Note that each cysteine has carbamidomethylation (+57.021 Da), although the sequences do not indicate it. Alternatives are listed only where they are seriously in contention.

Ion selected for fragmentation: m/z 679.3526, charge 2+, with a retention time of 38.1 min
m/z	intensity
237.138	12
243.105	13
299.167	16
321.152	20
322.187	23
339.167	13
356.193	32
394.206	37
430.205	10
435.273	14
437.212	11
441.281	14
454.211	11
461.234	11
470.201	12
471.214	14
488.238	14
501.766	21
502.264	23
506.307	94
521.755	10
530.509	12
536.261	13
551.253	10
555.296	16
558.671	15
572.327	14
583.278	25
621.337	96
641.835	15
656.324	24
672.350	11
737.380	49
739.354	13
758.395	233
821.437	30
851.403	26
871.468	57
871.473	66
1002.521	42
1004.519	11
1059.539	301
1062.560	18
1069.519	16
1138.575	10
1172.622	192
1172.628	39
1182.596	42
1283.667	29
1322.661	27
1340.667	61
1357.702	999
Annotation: 322.187 y2+ | 435.273 y3+ | 506.307 y4+ | 621.337 y5+ | 758.395 y6+ | 871.473 y7+ | 1002.521 y8+ | 501.766 y8++ | 1059.539 y9+ | 1172.622 y10+ | 299.167 b3+ | 356.193 b4+ | 737.380 b7+ | 521.755 y9-NH3++ | 1283.667 y11-NH3+ | 641.835 y11-H2O++ | 339.167 b4-NH3+ | 470.201 b5-NH3+ | 1357.702 precursor+ | 437.212 int LHDA | 502.264 y8++ M+1
Candidate: GQIGMLHDALFR - secure, 99%
Mass error: -4.9 ppm
Cleavages seen: 9 of 11
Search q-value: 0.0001
Neutral mass: 1356.691 Da
Residues the ladder does not order: G1-Q2, F11-R12

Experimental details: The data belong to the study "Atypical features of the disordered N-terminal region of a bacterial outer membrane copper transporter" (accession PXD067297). Origin (species): Caulobacter vibrioides NA1000. The sample: strain: NA1000; medium: PYE. Proteins were digested with trypsin. MS used: timsTOF Pro.